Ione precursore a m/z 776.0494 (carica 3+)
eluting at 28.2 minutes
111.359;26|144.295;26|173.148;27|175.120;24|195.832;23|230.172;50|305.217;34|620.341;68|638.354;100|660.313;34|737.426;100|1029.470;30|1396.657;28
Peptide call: [+304.2071]-MTTVLSESSGPSNASHSSSR, probable
Elemental formula: C87[13C]7H157N27[15N]2O37S
Calculated monoisotopic mass: 2325.1191 Da
Source protein: Phospholipid transfer protein C2CD2L (C2cd2l, Q80X80)
Position in protein: 478-497
Protein's organism: Mus musculus
Assigned peaks: {"175.12": "y1", "660.31": "y6", "1029.47": "y10", "638.35": "b3", "737.43": "b4", "620.34": "b3-H2O", "305.22": "tag ion"}

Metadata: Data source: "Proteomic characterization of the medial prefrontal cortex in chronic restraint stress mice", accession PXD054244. Sample origin: Mus musculus. The sample: material: medial prefrontal cortex. Protease: trypsin. The mass spectrometer used for acquisition was Orbitrap Fusion Lumos.